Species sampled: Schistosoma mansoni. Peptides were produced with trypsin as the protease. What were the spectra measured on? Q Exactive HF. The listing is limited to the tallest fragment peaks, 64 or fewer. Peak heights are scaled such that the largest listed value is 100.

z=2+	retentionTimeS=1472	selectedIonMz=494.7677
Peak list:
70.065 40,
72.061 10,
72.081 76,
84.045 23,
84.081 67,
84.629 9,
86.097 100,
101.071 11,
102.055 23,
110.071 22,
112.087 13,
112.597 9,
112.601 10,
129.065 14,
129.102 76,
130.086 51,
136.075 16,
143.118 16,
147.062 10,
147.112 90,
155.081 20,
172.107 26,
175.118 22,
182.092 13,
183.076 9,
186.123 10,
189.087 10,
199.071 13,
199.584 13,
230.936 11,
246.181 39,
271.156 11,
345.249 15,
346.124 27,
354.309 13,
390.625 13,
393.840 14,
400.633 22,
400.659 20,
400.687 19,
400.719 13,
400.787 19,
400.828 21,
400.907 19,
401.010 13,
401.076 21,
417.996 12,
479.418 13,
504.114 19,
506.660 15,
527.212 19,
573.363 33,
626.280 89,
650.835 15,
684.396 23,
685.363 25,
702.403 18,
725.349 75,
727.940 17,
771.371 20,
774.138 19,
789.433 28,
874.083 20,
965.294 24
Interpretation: QASEEVVVK - 0.99
Modified residues: none; Elemental formula: C42H73N11O16; Theoretical neutral mass: 987.5237 Da; Explained intensity: 51%; Bond coverage: 6 of 8; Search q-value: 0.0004; Residues whose order the peaks leave open: Q1-A2, E5-V6
Fragment annotation:
147.112 y1
246.181 y2
345.249 y3
573.363 y5
702.403 y6
789.433 y7
129.102 y1-H2O
130.086 y1-NH3
684.396 y6-H2O
182.092 b2-H2O
183.076 b2-NH3
527.212 b5-H2O
626.280 b6-H2O
725.349 b7-H2O
101.071 a1
172.107 a2
346.124 internal SEE
72.081 immonium V
84.045 immonium E-H2O
84.081 immonium K-NH3
102.055 immonium E